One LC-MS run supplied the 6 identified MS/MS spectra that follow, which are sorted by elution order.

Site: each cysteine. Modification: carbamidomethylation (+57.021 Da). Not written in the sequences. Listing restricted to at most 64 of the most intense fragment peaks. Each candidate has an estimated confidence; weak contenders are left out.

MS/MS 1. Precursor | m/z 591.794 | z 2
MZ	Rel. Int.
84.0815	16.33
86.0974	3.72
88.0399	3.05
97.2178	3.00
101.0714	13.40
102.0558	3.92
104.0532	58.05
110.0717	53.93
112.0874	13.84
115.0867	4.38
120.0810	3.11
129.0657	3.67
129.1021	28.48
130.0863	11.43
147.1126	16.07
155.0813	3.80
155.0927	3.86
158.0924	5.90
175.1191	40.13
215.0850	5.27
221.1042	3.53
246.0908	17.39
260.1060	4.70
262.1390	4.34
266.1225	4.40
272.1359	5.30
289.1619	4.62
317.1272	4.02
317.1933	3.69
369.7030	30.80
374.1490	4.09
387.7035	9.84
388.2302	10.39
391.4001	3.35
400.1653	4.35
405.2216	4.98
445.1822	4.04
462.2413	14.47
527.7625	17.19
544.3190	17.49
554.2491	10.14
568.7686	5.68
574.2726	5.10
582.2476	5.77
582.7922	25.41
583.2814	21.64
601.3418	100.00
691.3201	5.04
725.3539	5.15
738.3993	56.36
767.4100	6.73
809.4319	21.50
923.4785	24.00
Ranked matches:
  GAMNAHGGVVNR [confident]
Chemical formula: C47H79N19O15S
Annotation:
a_2 101.07
imm. M 104.05
imm. H 110.07
imm. R-NH3 112.09
b_2 129.07
y_1-NH3 158.09
y_1 175.12
internal-MN 246.09
b_3 260.11
internal-AHG 266.12
y_2-NH3 272.14
y_2 289.16
internal-AMN 317.13
y_7++ 369.70
b_4 374.15
y_3 388.23
y_8++ 405.22
b_5 445.18
y_9++ 462.24
y_10++ 527.76
y_5 544.32
a_6 554.25
b_6 582.25
parent-H2O++ 582.79
parent-NH3++ 583.28
y_6 601.34
y_7 738.40
y_8 809.43
y_9 923.48

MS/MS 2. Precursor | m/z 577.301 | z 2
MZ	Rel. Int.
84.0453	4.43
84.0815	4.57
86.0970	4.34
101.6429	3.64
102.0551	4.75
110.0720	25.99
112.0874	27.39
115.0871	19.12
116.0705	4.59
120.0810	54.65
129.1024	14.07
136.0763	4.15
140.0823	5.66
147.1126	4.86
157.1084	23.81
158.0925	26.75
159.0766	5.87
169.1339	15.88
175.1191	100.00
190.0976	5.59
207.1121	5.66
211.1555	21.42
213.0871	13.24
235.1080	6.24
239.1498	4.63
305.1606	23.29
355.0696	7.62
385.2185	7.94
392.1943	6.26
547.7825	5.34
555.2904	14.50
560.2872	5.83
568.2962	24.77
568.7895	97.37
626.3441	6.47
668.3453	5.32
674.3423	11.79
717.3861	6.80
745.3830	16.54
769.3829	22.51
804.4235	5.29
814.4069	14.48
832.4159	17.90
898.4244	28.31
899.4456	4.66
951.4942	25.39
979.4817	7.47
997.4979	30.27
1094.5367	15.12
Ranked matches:
  RVETSTASFR [confident]
Chemical formula: C48H80N16O17
Annotation:
imm. E-H2O 84.05
imm. E 102.06
imm. R-NH3 112.09
imm. F 120.08
y_1-H2O 157.11
y_1-NH3 158.09
internal-AS 159.08
y_1 175.12
internal-SF-CO 207.11
internal-SF 235.11
b_2-NH3 239.15
y_2-NH3 305.16
b_3 385.22
y_3-NH3 392.19
b_5-H2O 555.29
parent-H2O++ 568.30
parent-NH3++ 568.79
b_6 674.34
a_7 717.39
b_7 745.38
y_7 769.38
a_8 804.42
b_8-H2O 814.41
b_8 832.42
y_8 898.42
a_9 951.49
b_9 979.48
y_9 997.50

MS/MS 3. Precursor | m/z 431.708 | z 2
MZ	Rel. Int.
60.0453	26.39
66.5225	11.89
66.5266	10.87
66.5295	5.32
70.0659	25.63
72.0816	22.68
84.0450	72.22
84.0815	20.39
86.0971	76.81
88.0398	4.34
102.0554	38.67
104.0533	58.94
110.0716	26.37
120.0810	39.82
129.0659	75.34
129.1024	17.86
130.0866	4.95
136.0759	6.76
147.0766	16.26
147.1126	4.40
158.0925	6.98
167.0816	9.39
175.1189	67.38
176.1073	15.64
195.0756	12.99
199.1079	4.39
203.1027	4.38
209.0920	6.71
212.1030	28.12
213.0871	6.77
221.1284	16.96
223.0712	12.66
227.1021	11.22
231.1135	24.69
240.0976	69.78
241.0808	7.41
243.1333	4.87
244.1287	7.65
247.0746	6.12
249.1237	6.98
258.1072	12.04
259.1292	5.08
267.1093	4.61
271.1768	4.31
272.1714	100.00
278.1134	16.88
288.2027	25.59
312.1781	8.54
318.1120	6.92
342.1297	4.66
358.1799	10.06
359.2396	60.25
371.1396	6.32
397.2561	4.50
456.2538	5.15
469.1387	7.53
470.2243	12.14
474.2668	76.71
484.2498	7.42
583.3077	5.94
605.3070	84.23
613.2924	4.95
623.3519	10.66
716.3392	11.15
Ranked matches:
  EQMDALR [confident]
Chemical formula: C34H59N11O13S
Annotation:
imm. E-H2O 84.05
imm. L/I 86.10
imm. D 88.04
a_1 102.06
imm. M 104.05
y_1-NH3 158.09
y_1 175.12
b_2-H2O 240.10
b_2-NH3 241.08
internal-MD 247.07
b_2 258.11
y_2-NH3 271.18
y_2 288.20
internal-MDA 318.11
y_6-H2O++ 358.18
y_3 359.24
b_3-H2O 371.14
y_4-H2O 456.25
y_4 474.27
y_5 605.31
y_6-NH3 716.34

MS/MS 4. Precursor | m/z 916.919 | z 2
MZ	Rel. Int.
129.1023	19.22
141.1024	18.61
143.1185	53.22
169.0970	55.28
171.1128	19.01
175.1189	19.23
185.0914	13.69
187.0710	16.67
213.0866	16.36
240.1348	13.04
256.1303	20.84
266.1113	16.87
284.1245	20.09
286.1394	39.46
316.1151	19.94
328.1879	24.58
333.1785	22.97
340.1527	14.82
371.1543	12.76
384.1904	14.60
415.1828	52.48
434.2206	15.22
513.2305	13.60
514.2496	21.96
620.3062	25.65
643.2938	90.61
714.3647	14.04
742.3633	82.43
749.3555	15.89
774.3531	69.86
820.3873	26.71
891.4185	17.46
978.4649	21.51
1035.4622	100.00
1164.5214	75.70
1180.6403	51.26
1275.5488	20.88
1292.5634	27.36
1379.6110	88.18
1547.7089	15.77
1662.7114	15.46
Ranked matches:
  AVDPASQEGSAAEWTGEK [confident]
Chemical formula: C77H117N21O31
Annotation:
y_1-H2O 129.10
internal-PA-CO 141.10
a_2 143.12
internal-PA 169.10
b_2 171.11
internal-DP-CO 185.09
internal-EG 187.07
internal-DP 213.09
internal-PAS 256.13
internal-DPA 284.12
b_3 286.14
y_3 333.18
internal-DPAS 371.15
internal-PASQ 384.19
y_4 434.22
internal-PASQE 513.23
y_5 620.31
y_6 749.36
y_15++ 774.35
y_7 820.39
y_8 891.42
y_9 978.46
y_10 1035.46
y_11 1164.52
y_12-NH3 1275.55
y_12 1292.56
y_13 1379.61
y_15 1547.71
y_16 1662.71

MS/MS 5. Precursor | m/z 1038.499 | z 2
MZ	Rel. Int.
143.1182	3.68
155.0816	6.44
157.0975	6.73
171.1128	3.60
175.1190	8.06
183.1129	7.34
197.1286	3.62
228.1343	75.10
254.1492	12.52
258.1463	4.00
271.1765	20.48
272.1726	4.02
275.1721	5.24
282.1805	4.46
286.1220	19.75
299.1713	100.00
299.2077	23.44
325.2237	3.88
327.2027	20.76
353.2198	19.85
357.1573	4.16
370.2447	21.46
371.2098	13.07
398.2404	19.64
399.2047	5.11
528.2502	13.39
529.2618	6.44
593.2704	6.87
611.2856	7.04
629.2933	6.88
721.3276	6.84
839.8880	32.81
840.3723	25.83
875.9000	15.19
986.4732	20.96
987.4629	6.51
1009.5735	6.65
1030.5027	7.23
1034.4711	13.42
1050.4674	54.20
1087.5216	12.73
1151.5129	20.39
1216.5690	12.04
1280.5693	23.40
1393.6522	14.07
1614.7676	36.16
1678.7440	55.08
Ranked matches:
  VGAVAPGMIETPMTQGM(ox)NQK [confident]
Chemical formula: C86H146N24O29S3
Annotation:
internal-AV-CO 143.12
internal-PG 155.08
b_2 157.10
internal-AV 171.11
b_3 228.13
y_2-NH3 258.15
y_2 275.17
internal-PGM 286.12
internal-GAVA 299.17
a_4 299.21
b_4 327.20
internal-APGM 357.16
a_5 370.24
b_5 398.24
internal-PGMI 399.20
internal-PGMIE 528.25
y_5 593.27
internal-PGMIET 629.29
y_6 721.33
y_15++ 839.89
y_9-CH4SO 986.47
y_9 1050.47
y_10-CH4SO 1087.52
y_10 1151.51
y_11-CH4SO 1216.57
y_11 1280.57
y_12 1393.65
y_15-CH4SO 1614.77
y_15 1678.74

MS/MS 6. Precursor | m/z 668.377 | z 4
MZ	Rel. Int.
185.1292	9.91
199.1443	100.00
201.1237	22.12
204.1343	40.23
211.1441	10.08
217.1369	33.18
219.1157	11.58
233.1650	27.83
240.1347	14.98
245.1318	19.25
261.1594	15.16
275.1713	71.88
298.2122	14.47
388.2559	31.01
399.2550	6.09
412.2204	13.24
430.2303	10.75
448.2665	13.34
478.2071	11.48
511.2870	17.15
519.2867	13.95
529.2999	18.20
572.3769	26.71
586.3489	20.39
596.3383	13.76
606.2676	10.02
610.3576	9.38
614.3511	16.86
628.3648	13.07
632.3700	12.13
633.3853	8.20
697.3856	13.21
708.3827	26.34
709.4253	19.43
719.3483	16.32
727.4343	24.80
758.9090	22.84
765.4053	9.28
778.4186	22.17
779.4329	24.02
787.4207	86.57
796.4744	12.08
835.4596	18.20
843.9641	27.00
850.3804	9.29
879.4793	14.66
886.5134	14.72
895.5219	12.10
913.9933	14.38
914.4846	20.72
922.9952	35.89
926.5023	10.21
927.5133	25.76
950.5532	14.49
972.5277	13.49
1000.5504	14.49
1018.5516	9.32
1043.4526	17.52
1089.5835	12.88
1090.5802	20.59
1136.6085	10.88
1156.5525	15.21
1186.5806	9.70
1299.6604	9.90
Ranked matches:
  VVVTGTGLVSALGTGTEKNWQALIAGK [confident]
Chemical formula: C119H200N32O37
Annotation:
internal-AL 185.13
b_2 199.14
internal-VT 201.12
y_2 204.13
y_3 275.17
b_3 298.21
y_4 388.26
y_6 572.38
b_7-H2O 596.34
b_7 614.35
y_13++ 708.38
b_8-H2O 709.43
b_8 727.43
y_14++ 758.91
y_15-H2O++ 778.42
y_15++ 787.42
y_16++ 843.96
y_17++ 879.48
y_8 886.51
b_10-H2O 895.52
y_18-H2O++ 913.99
y_18-NH3++ 914.48
y_18++ 923.00
y_19++ 972.53
y_9 1000.55
y_23++ 1136.61
Probably mixed in: HLGWYEAADLMIQGMDR (3+), giving y_4 478.21, y_5 606.27, y_6 719.35, b_9 1043.45

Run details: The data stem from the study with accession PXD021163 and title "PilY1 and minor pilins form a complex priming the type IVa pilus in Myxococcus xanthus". This sample is of Myxococcus xanthus DK 1622 origin. Conditions of this sample: strain: DK1622 derivative. Digestion enzyme: trypsin. Source instrument: Q Exactive.